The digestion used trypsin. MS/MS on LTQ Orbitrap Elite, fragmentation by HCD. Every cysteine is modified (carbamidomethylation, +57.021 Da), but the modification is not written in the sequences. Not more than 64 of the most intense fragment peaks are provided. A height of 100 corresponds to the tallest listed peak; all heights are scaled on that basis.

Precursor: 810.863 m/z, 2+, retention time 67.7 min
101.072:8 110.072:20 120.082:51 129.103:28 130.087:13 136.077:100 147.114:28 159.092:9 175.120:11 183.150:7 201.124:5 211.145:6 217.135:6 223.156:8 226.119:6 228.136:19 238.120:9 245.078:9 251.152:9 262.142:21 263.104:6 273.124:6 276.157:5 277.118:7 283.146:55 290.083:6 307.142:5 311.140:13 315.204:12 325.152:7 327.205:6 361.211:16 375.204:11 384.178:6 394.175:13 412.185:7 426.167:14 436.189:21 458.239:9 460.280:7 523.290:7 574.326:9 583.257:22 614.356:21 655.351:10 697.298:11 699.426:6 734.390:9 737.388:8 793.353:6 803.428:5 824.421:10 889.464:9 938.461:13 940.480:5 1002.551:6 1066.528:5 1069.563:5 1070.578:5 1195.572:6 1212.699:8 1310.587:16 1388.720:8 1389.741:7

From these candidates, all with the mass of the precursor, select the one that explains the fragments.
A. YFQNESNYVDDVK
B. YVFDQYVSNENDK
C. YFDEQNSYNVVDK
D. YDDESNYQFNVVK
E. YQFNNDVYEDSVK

Answer C: YFDEQNSYNVVDK. Matched ions (b and y): 4 for A, 2 for B, 13 for C, 1 for D and 1 for E.

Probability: 99%
Assigned peaks: 101.07 -> Q immonium; 120.08 -> F immonium; 129.10 -> y1-H2O; 130.09 -> y1-NH3; 136.08 -> Y immonium; 147.11 -> y1; 245.08 -> DE internal; 262.14 -> y2; 263.10 -> FD internal; 283.15 -> a2; 311.14 -> b2; 361.21 -> y3; 426.17 -> b3; 460.28 -> y4; 574.33 -> y5; 737.39 -> y6; 824.42 -> y7; 938.46 -> y8; 1066.53 -> y9; 1195.57 -> y10; 1310.59 -> y11